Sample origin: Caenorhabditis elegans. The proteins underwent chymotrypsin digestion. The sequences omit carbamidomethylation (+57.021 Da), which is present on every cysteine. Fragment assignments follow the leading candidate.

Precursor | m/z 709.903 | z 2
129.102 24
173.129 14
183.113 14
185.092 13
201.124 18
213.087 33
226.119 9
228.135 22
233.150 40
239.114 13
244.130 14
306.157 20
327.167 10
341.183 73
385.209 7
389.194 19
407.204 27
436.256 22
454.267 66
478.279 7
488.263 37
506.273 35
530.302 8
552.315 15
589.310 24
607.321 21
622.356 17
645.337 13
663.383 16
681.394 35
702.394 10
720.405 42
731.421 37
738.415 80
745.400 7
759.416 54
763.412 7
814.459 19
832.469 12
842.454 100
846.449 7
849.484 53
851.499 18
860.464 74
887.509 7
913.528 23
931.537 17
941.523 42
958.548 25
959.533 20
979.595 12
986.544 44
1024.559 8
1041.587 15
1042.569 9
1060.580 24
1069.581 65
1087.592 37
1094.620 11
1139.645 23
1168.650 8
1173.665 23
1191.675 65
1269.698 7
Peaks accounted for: 233.150 (y2 +TL), 738.415 (y7), 851.499 (y8 +I), 979.595 (y9 +K), 1094.620 (y10 +D), 1191.675 (y11 +P), 228.135 (b3 +AGV), 681.394 (b7), 849.484 (b9 +PA), 986.544 (b10 +H), 1087.592 (b11 +T), 552.315 (y5-18), 720.405 (y7-18), 1173.665 (y11-18), 663.383 (b7-18), 1069.581 (b11-18), 1168.650 (b12-18), 1269.698 (b13-18), 958.548 (a10), 306.157 (int(PAH)), 341.183 (int(PDK)), 407.204 (int(PAHT)), 454.267 (int(PDKI)), 506.273 (int(PAHTV)), 607.321 (int(PAHTVT)), 622.356 (int(PDKIPA))
Candidate sequences:
  AGVPDKIPAHTVTL (99%)
PTMs: none | Molecular formula: C64H107N17O19 | Bond coverage: 9 of 13 | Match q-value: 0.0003 | From protein: Probable 3-ketoacyl-CoA thiolase (hadb-1, P34255) | Residues: 95-108 | Measured neutral mass: 1417.791 Da | Residues whose order the peaks leave open: A1-V3, P8-A9, T13-L14